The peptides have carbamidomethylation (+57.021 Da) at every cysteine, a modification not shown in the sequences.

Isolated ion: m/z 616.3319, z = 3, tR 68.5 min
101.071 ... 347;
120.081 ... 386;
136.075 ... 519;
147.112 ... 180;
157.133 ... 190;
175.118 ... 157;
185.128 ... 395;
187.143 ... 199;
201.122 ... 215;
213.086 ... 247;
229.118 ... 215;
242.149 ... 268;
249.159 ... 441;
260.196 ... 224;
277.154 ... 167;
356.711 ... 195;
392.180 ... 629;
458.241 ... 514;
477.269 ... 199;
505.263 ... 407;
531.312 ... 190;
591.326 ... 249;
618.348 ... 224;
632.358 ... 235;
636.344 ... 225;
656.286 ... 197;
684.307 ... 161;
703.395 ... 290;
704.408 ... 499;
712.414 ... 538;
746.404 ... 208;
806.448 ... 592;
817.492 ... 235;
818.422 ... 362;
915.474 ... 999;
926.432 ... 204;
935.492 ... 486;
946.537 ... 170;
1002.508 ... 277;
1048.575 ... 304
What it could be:
* LYDILQVSPDATAAEIK, probability 99%
Molecular formula: C83H135N19O28 | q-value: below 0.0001 | From protein: DnaJ homolog subfamily A member 1 (LOC116301136, A0A6P8IH77) | Stretches of unproven order: L1-Y2, A13-E15
Interpreted peaks: 147.112 y1 +K; 260.196 y2 +I; 531.312 y5 +AAE; 632.358 y6 +T; 703.395 y7 +A; 818.422 y8 +D; 915.474 y9 +P; 458.241 y9^2; 1002.508 y10 +S; 277.154 b2 +LY; 392.180 b3 +D; 505.263 b4 +I; 618.348 b5 +L; 746.404 b6 +Q; 249.159 a2; 477.269 a4; 201.122 int DI-28; 213.086 int PD; 229.118 int DI; 242.149 int LQ; 101.071 immonium Q; 136.075 immonium Y
Probable co-eluting peptide: IALEGLVQSFR (2+, m/z 616.85): 175.118 y1; 185.128 b2; 636.344 y5; 806.448 y7; 935.492 y8; 1048.575 y9

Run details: Taxon: Actinia fragacea. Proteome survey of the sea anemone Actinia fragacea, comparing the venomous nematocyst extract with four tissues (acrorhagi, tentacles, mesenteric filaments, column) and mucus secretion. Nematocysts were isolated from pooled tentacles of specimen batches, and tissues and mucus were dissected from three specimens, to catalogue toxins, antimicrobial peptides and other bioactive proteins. Digestion protease: trypsin. The instrument in this experiment was Q Exactive HF.